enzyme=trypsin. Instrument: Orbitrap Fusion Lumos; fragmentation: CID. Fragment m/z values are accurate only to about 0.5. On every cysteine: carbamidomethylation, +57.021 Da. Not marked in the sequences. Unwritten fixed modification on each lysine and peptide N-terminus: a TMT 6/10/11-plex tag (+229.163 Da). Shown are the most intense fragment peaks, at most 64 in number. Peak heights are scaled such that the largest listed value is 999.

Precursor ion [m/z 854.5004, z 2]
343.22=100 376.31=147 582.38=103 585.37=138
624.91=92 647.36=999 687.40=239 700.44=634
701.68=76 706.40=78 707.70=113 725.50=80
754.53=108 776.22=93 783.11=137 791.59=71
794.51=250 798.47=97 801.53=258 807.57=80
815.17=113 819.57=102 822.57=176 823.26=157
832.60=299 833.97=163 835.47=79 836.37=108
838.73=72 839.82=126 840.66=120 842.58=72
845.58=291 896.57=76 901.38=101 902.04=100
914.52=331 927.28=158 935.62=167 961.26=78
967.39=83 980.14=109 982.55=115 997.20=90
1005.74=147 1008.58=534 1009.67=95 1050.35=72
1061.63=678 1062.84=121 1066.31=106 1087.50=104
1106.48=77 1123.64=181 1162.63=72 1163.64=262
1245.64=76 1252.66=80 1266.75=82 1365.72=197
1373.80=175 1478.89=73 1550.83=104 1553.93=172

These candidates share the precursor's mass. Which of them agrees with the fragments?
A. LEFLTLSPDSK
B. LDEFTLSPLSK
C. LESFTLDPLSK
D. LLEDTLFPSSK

Option D: LLEDTLFPSSK. The b and y ions that match come to 5 for A, 5 for B, 7 for C and 14 for D.

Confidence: 99%
Fragment assignments: [(343.22, "b1"), (376.31, "y1"), (585.37, "b3"), (647.36, "y4"), (700.44, "b4"), (794.51, "y5"), (801.53, "b5"), (845.58, "p-H2O^2"), (896.57, "b6-H2O"), (914.52, "b6"), (1008.58, "y7"), (1009.67, "y7 M+1"), (1061.63, "b7"), (1106.48, "y8-NH3"), (1123.64, "y8"), (1245.64, "b9"), (1252.66, "y9"), (1365.72, "y10")]